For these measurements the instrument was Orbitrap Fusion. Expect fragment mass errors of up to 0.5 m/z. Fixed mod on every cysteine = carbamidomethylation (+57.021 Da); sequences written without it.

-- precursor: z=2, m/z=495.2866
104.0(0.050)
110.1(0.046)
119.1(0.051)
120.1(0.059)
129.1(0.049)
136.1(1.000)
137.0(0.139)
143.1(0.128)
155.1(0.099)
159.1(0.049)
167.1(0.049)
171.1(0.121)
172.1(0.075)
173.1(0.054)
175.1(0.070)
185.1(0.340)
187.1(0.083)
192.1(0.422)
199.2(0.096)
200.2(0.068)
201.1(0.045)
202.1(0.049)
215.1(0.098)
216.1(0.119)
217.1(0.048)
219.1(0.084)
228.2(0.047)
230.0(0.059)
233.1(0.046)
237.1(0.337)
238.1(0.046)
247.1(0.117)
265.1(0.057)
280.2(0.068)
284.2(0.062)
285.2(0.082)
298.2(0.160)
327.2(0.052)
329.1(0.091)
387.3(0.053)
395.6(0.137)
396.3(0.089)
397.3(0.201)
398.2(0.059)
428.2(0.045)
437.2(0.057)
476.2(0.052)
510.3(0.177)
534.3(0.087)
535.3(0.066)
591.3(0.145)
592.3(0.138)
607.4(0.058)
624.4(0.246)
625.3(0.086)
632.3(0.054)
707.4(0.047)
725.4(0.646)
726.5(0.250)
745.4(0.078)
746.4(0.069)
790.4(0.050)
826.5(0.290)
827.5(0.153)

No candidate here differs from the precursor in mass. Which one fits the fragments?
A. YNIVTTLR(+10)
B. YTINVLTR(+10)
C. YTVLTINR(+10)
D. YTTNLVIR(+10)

Best fit: D
Ion types: b and y; matched: 4 for A, 5 for B, 4 for C and 8 for D.

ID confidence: high, 99%
Assignments:
| m/z | ion |
|---|---|
| 185.1 | y1 +R(+10) |
| 298.2 | y2 +I |
| 397.3 | y3 +V |
| 510.3 | y4 +L |
| 624.4 | y5 +N |
| 725.4 | y6 +T |
| 826.5 | y7 +T |
| 265.1 | b2 +YT |
| 167.1 | y1-H2O |
| 280.2 | y2-H2O |
| 607.4 | y5-NH3 |
| 707.4 | y6-H2O |
| 247.1 | b2-H2O |
| 237.1 | a2 |
| 398.2 | y3 13C |
| 625.3 | y5 13C |
| 726.5 | y6 13C |
| 827.5 | y7 13C |